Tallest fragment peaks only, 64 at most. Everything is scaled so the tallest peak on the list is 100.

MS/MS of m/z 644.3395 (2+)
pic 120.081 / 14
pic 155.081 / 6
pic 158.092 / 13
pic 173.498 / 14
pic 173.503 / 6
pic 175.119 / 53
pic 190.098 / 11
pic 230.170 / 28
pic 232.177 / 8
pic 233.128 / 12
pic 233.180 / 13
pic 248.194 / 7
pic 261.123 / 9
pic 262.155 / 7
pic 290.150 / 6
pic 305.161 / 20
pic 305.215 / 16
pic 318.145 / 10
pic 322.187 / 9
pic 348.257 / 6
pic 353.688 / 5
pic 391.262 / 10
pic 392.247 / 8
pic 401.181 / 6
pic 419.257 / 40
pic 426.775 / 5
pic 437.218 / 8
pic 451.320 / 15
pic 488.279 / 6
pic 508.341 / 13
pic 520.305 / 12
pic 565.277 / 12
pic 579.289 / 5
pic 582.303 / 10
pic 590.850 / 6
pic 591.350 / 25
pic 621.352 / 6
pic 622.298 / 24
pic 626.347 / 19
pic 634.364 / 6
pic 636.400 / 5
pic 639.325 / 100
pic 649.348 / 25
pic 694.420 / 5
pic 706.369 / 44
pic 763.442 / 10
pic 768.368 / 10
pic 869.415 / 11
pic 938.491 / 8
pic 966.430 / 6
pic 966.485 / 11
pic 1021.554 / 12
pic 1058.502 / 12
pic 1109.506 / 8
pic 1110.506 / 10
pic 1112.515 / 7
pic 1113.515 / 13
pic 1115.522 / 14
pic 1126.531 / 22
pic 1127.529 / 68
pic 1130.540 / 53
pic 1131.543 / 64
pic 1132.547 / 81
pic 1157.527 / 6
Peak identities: 175.119: y1, 322.187: y2, 582.303: y4, 639.325: y5, 768.368: y6, 869.415: y7, 419.257: b1, 520.305: b2, 649.348: b3, 706.369: b4, 966.485: b6, 158.092: y1-NH3, 305.161: y2-NH3, 565.277: y4-NH3, 622.298: y5-NH3, 391.262: a1, 621.352: a3, 938.491: a6, 318.145: internal GPY, 120.081: imm F, 305.215: intact tag
Proposed sequence: (tmtpro)-NTEGPYFR, near certain, 99%
Mods: a TMTpro tag on the N-terminus
Chemical formula: C52[13C]7H87N13[15N]2O17
Calculated monoisotopic mass: 1286.6580 Da
Error: +5.0 ppm
Intensity explained: 41%
Protein match: ADAM metallopeptidase domain 22 (Adam22, M0R5P8)
Protein's organism: Rattus norvegicus
Measured neutral mass: 1286.664 Da
Order not shown by the fragments: P5-Y6

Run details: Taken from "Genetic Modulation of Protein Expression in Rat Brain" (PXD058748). Sample species: Rattus norvegicus. Sample conditions: material: whole brain. The protein sample was treated with trypsin for digestion. Instrument: Orbitrap Fusion (fragmentation by HCD).